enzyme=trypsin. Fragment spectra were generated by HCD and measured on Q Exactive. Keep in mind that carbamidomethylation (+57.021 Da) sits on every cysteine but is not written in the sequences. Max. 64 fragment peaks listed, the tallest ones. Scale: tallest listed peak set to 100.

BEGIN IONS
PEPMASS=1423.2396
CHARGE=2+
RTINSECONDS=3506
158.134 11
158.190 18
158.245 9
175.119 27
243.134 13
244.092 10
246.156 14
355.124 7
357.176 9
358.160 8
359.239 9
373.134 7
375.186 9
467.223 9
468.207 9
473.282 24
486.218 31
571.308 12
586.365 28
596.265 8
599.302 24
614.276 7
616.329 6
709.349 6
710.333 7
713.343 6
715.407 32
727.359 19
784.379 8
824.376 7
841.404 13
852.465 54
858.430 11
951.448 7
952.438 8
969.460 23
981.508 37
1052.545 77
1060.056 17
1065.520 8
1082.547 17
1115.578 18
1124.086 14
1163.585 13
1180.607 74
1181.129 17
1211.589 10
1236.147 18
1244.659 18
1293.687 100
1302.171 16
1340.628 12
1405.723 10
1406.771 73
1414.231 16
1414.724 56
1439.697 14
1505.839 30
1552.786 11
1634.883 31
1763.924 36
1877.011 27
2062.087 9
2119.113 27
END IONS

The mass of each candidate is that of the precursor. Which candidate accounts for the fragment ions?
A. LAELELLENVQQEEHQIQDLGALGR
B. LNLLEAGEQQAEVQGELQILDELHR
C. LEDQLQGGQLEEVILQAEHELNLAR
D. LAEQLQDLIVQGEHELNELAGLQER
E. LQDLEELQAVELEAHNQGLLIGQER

Best fit: C
In terms of matched b and y ions, the counts are 3 for A, 1 for B, 35 for C, 1 for D and 6 for E.

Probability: 0.99
Fragment ions: 175.119 is y_1; 246.156 is y_2; 359.239 is y_3; 473.282 is y_4; 586.365 is y_5; 715.407 is y_6; 852.465 is y_7; 981.508 is y_8; 1052.545 is y_9; 1180.607 is y_10; 1293.687 is y_11; 1406.771 is y_12; 1505.839 is y_13; 1634.883 is y_14; 1763.924 is y_15; 1877.011 is y_16; 2062.087 is y_18; 2119.113 is y_19; 1060.056 is y_19 2+; 1124.086 is y_20 2+; 1244.659 is y_22 2+; 1302.171 is y_23 2+; 243.134 is b_2; 358.160 is b_3; 486.218 is b_4; 599.302 is b_5; 727.359 is b_6; 784.379 is b_7; 841.404 is b_8; 969.460 is b_9; 1082.547 is b_10; 1211.589 is b_11; 1340.628 is b_12; 1439.697 is b_13; 1552.786 is b_14; 1163.585 is y_10-NH3; 1115.578 is y_20-NH3 2+; 1236.147 is y_22-NH3 2+; 468.207 is b_4-H2O; 709.349 is b_6-H2O; 710.333 is b_6-NH3; 824.376 is b_8-NH3; 951.448 is b_9-H2O; 952.438 is b_9-NH3; 1065.520 is b_10-NH3; 571.308 is a_5; 1414.231 is precursor-H2O 2+; 1414.724 is precursor-NH3 2+; 244.092 is internal DQ; 355.124 is internal EDQ-H2O; 357.176 is internal DQL; 373.134 is internal EDQ